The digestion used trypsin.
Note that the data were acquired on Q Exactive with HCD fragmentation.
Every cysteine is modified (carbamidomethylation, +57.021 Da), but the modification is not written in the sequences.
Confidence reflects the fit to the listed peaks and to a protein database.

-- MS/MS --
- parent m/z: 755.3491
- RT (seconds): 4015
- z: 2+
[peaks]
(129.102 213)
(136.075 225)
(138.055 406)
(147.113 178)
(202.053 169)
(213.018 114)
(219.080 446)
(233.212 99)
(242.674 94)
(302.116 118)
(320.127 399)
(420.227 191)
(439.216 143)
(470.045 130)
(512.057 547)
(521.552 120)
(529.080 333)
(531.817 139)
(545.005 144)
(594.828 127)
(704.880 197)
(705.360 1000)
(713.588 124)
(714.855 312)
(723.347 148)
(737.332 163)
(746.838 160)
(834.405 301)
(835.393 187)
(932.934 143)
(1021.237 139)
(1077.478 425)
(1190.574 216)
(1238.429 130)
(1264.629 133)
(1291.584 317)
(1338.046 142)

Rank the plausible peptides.
AM[Oxidation]TLNEEPSTCLK (confident)

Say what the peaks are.
129.10 y(1)-H2O, 147.11 y(1), 219.08 b(2), 302.12 b(3)-H2O, 320.13 b(3), 420.23 y(3), 705.36 y(6), 723.35 prec-CH4SO++, 746.84 prec-NH3++, 834.41 y(7), 1077.48 y(9), 1190.57 y(10)

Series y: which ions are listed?
y1, y3, y6, y7, y9 and y10.

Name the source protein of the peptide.
E3 ubiquitin-protein ligase PEP5 (PEP5, P12868), residues 791 to 803.